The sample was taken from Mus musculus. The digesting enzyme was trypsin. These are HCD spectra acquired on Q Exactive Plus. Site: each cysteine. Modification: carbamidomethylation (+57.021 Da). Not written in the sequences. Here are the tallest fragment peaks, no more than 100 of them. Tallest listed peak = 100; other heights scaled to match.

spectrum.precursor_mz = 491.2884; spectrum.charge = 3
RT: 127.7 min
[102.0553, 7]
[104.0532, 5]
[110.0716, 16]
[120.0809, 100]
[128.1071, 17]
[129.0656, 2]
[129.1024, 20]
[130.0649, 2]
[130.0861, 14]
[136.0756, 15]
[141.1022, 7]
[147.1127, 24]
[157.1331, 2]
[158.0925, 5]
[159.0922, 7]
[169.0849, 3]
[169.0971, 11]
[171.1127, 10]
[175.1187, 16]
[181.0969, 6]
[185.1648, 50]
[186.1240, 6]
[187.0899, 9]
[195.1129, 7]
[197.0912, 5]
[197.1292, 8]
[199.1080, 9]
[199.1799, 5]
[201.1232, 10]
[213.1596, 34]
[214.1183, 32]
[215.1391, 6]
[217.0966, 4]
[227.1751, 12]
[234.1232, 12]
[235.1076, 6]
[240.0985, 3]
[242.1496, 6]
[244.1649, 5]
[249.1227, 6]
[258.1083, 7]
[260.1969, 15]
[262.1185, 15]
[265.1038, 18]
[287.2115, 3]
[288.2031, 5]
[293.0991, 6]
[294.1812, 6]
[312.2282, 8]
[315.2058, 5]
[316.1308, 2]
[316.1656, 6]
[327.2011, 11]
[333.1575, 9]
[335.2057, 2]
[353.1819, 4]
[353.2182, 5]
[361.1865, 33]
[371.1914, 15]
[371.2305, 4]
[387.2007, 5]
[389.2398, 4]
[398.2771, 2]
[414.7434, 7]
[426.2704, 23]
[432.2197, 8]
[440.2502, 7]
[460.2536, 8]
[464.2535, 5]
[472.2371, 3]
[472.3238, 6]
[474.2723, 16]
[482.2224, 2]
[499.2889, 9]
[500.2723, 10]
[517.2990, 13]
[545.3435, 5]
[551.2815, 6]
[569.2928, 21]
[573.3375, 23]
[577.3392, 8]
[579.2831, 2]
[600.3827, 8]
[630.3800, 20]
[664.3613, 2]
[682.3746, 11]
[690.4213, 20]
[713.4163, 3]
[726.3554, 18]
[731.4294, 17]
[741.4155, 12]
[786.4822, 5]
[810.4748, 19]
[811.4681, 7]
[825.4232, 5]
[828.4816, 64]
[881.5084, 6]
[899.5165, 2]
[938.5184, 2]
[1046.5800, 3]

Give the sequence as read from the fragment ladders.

A neutral mass of 1470.843 Da follows from the precursor at m/z 491.2884 with charge 3+.

For the y series, read from the C-terminus and start from water plus a proton (19.018):
y1 147.1127: +128.0949 = K
y2 260.1969: +113.0842 = L/I
y3 389.2398: +129.0429 = E
y4 517.2990: +128.0592 = Q
y5 630.3800: +113.0810 = L/I
y6 731.4294: +101.0494 = T
y7 828.4816: +97.0522 = P
y8 899.5165: +71.0349 = A
y9 1046.5800: +147.0635 = F
Last y ion to MH+: 425.27 = an open gap

With a proton (1.007) as the starting point, the b ladder from the N-terminus reads:
b2 213.1596: +212.1523 = possibly L/I + V (order not shown)
b3 312.2282: +99.0686 = V
b4 426.2704: +114.0422 = N
b5 573.3375: +147.0671 = F

Putting the steps together: <212.1523>VNFAPTLQELK. This is not a full sequence. Each L may be isoleucine.

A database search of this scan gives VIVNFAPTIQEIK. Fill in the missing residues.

VI accounts for the 212.1523 gap (calc. 212.152).
The peptide's calculated mass is 1470.845 Da.

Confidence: near certain, 99%
Assignments: Imm-E (102.06), Imm-F (120.08), y1-18 (129.10), y1-17 (130.09), internal-AP-28 (141.10), y1 (147.11), internal-AP (169.10), internal-PT-28 (171.11), internal-PT-18 (181.10), a2 (185.16), internal-VN-28 (186.12), internal-TI-18 (197.13), internal-PT (199.11), b2 (213.16), internal-VN (214.12), internal-TI (215.14), internal-NF-28 (234.12), internal-QE-18 (240.10), internal-IQ (242.15), internal-QE (258.11), y2 (260.20), internal-NF (262.12), b3 (312.23), internal-FAP (316.17), internal-IVN (327.20), internal-NFA (333.16), internal-IQE-18 (353.18), internal-VNF (361.19), internal-IQE (371.19), y3-18 (371.23), y3 (389.24), a4 (398.28), y7^2 (414.74), b4 (426.27), internal-PTIQ (440.25), internal-TIQE (472.24), internal-IVNF (474.27), y4-18 (499.29), y4-17 (500.27), y4 (517.30), a5 (545.34), internal-PTIQE (569.29), b5 (573.34), y5 (630.38), internal-PTIQEI (682.37), y6-18 (713.42), y6 (731.43), y7-18 (810.47), y7 (828.48), y8-18 (881.51), y8 (899.52), y9 (1046.58)